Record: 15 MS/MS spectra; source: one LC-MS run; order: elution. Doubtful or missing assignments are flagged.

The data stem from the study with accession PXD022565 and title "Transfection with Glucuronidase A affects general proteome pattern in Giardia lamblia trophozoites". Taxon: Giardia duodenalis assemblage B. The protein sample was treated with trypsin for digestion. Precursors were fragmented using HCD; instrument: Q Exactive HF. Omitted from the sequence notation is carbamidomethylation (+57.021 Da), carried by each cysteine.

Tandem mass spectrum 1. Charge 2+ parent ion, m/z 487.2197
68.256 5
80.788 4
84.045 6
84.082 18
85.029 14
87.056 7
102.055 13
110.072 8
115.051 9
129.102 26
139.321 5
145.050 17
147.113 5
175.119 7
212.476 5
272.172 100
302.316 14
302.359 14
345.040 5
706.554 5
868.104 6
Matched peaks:
175.119 y(1)
272.172 y(2)
115.051 b(2)
87.056 a(2)
84.045 Imm-E-H2O
102.055 Imm-E
Call: GGENQTDPR (prob. 0.60) / something else (prob. 0.40)

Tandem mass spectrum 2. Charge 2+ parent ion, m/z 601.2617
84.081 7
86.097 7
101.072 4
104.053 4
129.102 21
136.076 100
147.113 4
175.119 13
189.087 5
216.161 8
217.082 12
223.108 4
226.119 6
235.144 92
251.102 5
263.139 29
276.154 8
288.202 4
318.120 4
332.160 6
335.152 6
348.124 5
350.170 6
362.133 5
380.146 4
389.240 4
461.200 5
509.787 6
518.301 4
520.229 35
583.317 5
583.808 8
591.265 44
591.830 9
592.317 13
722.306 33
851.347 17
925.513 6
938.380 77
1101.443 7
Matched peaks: -
Call: no confident match
A peptide near this m/z would explain some peaks: VYSEMAGQCR [z=2] - y(1) 175.119, b(2) 263.139, y(2) 335.152, b(3) 350.170, y(4) 520.229, y(5) 591.265, y(6) 722.306, y(7) 851.347, y(8) 938.380, y(9) 1101.443

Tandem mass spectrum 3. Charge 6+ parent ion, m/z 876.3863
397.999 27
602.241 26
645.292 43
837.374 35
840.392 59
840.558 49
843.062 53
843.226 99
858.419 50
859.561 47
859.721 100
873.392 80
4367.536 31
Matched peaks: -
Call: unassigned

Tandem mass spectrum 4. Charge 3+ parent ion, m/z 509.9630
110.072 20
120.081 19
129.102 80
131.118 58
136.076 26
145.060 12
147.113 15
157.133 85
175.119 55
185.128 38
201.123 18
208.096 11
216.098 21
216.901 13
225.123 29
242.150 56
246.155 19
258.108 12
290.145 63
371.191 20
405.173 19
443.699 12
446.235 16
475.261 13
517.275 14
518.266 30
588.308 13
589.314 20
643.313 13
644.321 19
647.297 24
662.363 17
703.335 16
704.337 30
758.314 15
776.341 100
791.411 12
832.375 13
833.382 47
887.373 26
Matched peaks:
147.113 y(1)
129.102 y(1)-H2O
Call: KTPAAASEISKPTVK (prob. 0.35) / something else (prob. 0.65)
Further peaks fit a co-eluting peptide: LQEELDDR [z=2] - y(1) 175.119, b(2) 242.150, y(2) 290.145, b(3) 371.191, y(3) 405.173, y(5) 647.297, y(6) 776.341

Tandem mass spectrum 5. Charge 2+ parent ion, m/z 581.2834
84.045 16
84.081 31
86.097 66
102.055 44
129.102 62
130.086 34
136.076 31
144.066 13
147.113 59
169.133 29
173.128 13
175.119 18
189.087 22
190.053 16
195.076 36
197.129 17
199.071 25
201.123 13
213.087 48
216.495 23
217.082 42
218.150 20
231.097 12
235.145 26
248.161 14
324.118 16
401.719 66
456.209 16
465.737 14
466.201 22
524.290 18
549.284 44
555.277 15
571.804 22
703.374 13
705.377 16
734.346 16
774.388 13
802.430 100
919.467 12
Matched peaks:
147.113 y(1)
248.161 y(2)
705.377 y(6)
802.430 y(7)
401.719 y(7)++
144.066 b(1)
231.097 b(2)
129.102 y(1)-H2O
130.086 y(1)-NH3
213.087 b(2)-H2O
456.209 int(EPTQ)
555.277 int(PTQEV)
84.045 Imm-E-H2O
84.081 Imm-K-NH3
102.055 Imm-E
Call: (+42.01)-TSEPTQEVTK (prob. 0.85) / something else (prob. 0.15)
PTMs: acetylation on the N-terminus
Precursor mass error: -3.3 ppm
Source protein: RAN binding protein 1/ Small GTPase (QR46_3515, A0A132NR53)
Order not shown by the fragments: T5-V8

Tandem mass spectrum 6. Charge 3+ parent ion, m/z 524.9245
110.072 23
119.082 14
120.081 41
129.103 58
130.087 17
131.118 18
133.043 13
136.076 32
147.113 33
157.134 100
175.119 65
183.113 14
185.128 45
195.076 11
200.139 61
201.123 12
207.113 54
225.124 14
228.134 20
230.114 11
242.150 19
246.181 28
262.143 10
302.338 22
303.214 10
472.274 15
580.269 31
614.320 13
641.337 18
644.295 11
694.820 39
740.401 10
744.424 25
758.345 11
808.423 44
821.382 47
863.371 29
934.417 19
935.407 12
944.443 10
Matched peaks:
175.119 y(1)
758.345 y(6)
580.269 y(10)++
644.295 y(11)++
694.820 y(12)++
185.128 b(2)
157.134 a(2)
110.072 Imm-H
Call: AITQGGMRPMSMHR (prob. 0.85) / something else (prob. 0.15)
PTMs: none
Precursor mass error: +2.1 ppm
Order not shown by the fragments: A1-I2, G5-R8, P9-H13

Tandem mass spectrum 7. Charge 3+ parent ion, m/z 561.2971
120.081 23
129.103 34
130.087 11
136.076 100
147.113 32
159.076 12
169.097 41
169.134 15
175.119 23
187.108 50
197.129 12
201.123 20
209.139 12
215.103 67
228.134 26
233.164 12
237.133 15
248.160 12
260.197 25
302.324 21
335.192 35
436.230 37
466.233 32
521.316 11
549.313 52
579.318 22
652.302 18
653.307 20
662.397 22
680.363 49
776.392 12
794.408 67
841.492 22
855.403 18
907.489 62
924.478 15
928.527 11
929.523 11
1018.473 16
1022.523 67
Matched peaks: -
Call: no confident match
A peptide near this m/z would explain some peaks: VDLNTLMSTK [z=2] - y(1) 147.113, b(2) 215.103, y(2) 248.160, y(3) 335.192, y(4) 466.233, y(5) 579.318, y(6) 680.363, y(7) 794.408, y(8) 907.489, y(9) 1022.523

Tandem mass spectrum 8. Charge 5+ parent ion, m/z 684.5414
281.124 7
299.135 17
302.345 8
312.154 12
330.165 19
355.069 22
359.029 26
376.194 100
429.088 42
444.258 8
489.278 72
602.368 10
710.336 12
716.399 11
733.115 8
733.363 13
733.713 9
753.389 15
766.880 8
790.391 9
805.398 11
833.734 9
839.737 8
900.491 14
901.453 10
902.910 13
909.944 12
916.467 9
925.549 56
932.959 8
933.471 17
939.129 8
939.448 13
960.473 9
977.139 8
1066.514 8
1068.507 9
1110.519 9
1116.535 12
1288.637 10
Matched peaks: -
Call: unknown

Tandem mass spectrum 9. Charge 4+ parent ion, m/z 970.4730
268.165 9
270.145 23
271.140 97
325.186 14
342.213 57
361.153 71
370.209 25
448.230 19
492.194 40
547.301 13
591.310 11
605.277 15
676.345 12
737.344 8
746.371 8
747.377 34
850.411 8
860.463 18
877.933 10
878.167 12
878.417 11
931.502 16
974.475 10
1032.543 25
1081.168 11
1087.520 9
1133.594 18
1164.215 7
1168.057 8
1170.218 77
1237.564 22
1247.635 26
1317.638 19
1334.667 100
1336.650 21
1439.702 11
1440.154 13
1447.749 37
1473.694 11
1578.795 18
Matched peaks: -
Call: unknown
A peptide near this m/z would explain some peaks: SCLMISNTTAIAEVWSR [z=2] - b(3) 361.153, y(3) 448.230, b(4) 492.194, y(4) 547.301, b(5) 605.277, y(5) 676.345, y(6) 747.377, y(7) 860.463, y(8) 931.502, y(9) 1032.543, y(10) 1133.594, y(11) 1247.635, y(12) 1334.667, y(13) 1447.749, y(14) 1578.795

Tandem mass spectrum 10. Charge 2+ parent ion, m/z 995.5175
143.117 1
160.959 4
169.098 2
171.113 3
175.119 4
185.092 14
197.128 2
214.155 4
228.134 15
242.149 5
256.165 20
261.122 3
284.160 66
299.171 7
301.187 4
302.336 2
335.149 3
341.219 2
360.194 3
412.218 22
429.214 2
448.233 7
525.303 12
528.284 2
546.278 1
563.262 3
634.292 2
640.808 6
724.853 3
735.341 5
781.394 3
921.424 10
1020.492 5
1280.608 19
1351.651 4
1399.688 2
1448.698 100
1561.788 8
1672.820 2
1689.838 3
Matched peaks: -
Call: not identified

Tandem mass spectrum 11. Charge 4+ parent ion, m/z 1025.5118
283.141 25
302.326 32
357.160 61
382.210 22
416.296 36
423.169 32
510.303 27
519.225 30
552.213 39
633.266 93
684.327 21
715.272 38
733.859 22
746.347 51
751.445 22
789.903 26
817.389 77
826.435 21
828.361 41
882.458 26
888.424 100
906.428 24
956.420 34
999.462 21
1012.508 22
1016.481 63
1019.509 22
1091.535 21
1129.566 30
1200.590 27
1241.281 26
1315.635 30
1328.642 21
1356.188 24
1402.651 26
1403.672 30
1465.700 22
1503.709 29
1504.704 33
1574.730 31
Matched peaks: -
Call: no peptide assigned

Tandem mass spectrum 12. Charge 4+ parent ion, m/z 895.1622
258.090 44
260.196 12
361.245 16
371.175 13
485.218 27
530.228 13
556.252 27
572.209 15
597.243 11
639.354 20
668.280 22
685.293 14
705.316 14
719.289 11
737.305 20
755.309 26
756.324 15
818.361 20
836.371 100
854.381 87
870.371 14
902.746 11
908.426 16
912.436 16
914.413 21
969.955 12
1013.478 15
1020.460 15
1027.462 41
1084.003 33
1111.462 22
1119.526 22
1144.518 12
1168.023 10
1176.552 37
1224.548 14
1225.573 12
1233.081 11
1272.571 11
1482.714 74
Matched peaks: -
Call: not identified
A peptide near this m/z would explain some peaks: EMAQHASVPCINALDDFGHPLQMVCDFMTIK [z=4] - y(2) 260.196, y(3) 361.245, b(5) 597.243, y(5) 639.354, b(6) 668.280, b(7) 755.309, b(8) 854.381, y(7) 914.413, y(8) 1013.478, b(10) 1111.462, y(9) 1144.518, b(11) 1224.548, y(10) 1272.571, y(12) 1482.714

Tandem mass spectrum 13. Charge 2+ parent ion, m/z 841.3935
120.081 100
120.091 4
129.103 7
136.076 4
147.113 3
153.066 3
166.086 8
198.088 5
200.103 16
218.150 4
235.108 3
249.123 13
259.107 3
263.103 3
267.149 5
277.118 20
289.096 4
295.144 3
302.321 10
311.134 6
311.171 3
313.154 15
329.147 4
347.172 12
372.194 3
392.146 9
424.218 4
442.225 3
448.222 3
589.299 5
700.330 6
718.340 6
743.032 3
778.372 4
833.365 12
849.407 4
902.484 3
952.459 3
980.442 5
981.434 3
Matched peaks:
166.086 y(1)
313.154 y(2)
277.118 b(2)
718.340 b(7)
295.144 y(2)-H2O
833.365 y(6)-H2O
259.107 b(2)-H2O
372.194 b(3)-H2O
700.330 b(7)-H2O
249.123 a(2)
235.108 int(DF-CO)
263.103 int(DF)
329.147 int(PSGS)
392.146 int(FED)
589.299 int(PSGSIF)
120.081 Imm-F
Call: EFLPSGSIFEDFFF (prob. 0.85) / something else (prob. 0.15)
PTMs: none
Precursor mass error: +0.8 ppm
Source protein: Uridine kinase (QR46_3686, A0A132NQN9)
Order not shown by the fragments: E1-F2, L3-S7, I8-F12

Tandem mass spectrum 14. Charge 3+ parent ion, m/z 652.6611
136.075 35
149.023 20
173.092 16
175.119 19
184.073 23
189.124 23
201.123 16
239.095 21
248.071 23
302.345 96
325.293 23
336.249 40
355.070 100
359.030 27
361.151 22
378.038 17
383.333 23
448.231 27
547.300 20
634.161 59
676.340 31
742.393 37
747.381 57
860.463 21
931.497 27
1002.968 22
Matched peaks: -
Call: no confident match

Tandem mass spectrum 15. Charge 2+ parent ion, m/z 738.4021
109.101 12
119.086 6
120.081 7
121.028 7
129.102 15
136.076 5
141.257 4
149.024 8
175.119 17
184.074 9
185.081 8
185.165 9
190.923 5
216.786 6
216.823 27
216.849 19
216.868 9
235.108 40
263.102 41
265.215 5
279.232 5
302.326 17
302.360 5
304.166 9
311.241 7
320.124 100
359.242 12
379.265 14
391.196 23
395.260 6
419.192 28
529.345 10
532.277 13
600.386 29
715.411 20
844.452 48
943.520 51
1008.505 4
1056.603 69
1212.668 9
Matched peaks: -
Call: unassigned
A peptide near this m/z would explain some peaks: DFGVLVEDAGIALR [z=2] - y(1) 175.119, b(2) 263.102, b(3) 320.124, y(3) 359.242, b(4) 419.192, y(5) 529.345, b(5) 532.277, y(6) 600.386, y(7) 715.411, y(8) 844.452, y(9) 943.520, y(10) 1056.603